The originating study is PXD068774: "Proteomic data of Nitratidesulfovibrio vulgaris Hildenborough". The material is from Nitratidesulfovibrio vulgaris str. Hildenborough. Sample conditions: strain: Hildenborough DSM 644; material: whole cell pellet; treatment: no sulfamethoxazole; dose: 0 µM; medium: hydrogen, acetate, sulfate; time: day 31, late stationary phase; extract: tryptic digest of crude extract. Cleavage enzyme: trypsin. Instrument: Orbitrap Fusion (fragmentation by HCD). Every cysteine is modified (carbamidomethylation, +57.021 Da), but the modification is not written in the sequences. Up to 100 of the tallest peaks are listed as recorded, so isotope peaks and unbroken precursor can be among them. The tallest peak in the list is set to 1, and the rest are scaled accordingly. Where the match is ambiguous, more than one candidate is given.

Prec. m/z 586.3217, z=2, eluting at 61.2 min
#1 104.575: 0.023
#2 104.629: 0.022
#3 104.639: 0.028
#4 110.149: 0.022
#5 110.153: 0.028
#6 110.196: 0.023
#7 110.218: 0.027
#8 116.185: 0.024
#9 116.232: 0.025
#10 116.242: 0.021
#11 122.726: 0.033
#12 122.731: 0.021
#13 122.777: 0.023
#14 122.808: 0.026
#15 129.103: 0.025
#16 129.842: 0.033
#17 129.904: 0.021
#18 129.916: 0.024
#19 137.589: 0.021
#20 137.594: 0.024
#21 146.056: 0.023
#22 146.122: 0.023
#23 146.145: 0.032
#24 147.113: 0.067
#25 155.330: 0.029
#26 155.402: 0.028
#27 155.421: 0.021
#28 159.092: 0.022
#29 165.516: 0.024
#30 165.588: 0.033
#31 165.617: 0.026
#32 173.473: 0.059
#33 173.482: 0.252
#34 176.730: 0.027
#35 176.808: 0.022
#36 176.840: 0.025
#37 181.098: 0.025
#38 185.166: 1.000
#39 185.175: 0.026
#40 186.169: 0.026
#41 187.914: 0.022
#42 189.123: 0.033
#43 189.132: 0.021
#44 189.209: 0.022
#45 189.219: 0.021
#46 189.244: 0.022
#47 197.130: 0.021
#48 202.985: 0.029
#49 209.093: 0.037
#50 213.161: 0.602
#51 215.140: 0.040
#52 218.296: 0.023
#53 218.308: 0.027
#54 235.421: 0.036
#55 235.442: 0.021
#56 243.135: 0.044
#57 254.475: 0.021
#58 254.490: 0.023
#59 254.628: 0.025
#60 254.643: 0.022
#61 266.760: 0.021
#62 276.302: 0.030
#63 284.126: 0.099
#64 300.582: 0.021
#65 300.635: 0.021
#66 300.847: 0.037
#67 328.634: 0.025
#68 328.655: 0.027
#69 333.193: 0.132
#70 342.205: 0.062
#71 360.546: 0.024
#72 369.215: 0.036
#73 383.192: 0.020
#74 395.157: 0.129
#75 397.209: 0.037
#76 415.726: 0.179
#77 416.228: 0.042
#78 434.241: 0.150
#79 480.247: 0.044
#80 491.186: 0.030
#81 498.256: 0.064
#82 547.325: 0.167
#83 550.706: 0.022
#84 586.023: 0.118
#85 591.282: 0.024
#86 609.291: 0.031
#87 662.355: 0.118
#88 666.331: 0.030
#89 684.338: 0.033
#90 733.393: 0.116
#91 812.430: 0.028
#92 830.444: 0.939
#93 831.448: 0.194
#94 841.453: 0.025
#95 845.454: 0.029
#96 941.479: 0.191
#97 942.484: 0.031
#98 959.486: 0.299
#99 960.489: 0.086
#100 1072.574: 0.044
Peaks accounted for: 185.166 (a2), 830.444 (y7), 213.161 (b2), 959.486 (y8), 831.448 (y7 13C), 941.479 (y8-H2O), 415.726 (y7++), 547.325 (y4), 434.241 (y3), 333.193 (y2), 662.355 (y5), 733.393 (y6), 284.126 (internal PAD), 960.489 (y8 13C), 147.113 (y1), 498.256 (internal PADLT), 342.205 (b3), 1072.574 (y9), 480.247 (y8++), 243.135 (internal LE), 416.228 (y3-H2O), 215.140 (internal LT), 397.209 (internal PADL), 684.338 (internal PADLTW), 942.484 (y8-H2O 13C), 812.430 (y7-H2O), 186.169 (a2 13C), 129.103 (y1-H2O), 159.092 (immonium W), 197.130 (internal LT-H2O)
Proposed sequence: VLEPADLTWK
Estimated confidence: almost certain
Lower-ranked matches: n/a
Modifications: none
Chemical formula: C55H86N12O16
Calculated monoisotopic mass: 1170.6285 Da
Mass error: +0.3 ppm
Share of listed intensity explained: 69%
Bond coverage: 9 of 9
Protein match: NeuB family protein (DVU_0349, Q72F65)
Taxon: Nitratidesulfovibrio vulgaris
Measured neutral mass: 1170.629 Da
Stretches of unproven order: none